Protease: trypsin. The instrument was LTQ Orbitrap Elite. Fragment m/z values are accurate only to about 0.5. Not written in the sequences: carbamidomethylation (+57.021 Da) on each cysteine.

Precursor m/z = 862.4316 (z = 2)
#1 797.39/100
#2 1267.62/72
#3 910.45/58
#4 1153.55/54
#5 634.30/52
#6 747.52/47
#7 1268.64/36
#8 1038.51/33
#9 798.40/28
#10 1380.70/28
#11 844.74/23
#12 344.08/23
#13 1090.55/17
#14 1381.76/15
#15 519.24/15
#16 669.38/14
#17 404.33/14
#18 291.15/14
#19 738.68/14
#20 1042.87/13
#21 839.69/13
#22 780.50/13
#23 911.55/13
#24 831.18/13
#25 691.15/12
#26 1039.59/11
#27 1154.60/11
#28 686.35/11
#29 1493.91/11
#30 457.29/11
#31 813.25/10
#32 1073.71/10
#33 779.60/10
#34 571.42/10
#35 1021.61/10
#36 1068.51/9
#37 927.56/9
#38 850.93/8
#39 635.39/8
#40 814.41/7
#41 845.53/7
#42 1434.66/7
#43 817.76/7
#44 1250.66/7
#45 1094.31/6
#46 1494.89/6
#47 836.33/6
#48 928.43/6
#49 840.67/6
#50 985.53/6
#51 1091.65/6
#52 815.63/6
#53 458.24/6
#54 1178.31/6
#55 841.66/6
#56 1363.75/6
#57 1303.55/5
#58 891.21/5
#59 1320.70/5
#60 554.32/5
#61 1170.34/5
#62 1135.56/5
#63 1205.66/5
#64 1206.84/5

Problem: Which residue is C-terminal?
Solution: K = lysine.

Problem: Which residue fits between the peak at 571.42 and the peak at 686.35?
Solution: The step is 114.93; aspartate (D) has residue mass 115.03 and matches it.

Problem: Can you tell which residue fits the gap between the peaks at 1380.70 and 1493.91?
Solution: The residue matching the gap of 113.21 is leucine or isoleucine (L/I), residue mass 113.08.

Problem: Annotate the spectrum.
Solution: y3 = 291.15; b3 = 344.08; y4 = 404.33; b4 = 457.29; y5 = 519.24; b5-NH3 = 554.32; b5 = 571.42; y6 = 634.30; y6 M+1 = 635.39; b6-NH3 = 669.38; b6 = 686.35; y12 2+ = 691.15; y13 2+ = 747.52; y7 = 797.39; y7 M+1 = 798.40; b7 = 814.41; y8 = 910.45; y8 M+1 = 911.55; b8 = 927.56; b8 M+1 = 928.43; y9 = 1038.51; y9 M+1 = 1039.59; b9 = 1090.55; b9 M+1 = 1091.65; y10-H2O = 1135.56; y10 = 1153.55; y10 M+1 = 1154.60; b10 = 1205.66; y11-NH3 = 1250.66; y11 = 1267.62; y11 M+1 = 1268.64; b11-NH3 = 1303.55; b11 = 1320.70; y12-NH3 = 1363.75; y12 = 1380.70; y12 M+1 = 1381.76; y13 = 1493.91; y13 M+1 = 1494.89

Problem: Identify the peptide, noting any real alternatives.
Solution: VMLLNDQLYDDLGSK
Assignment confidence: 0.99

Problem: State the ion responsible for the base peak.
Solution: Peak at m/z 797.39, assigned y7: the last 7 residues (YDDLGSK), charge 1+.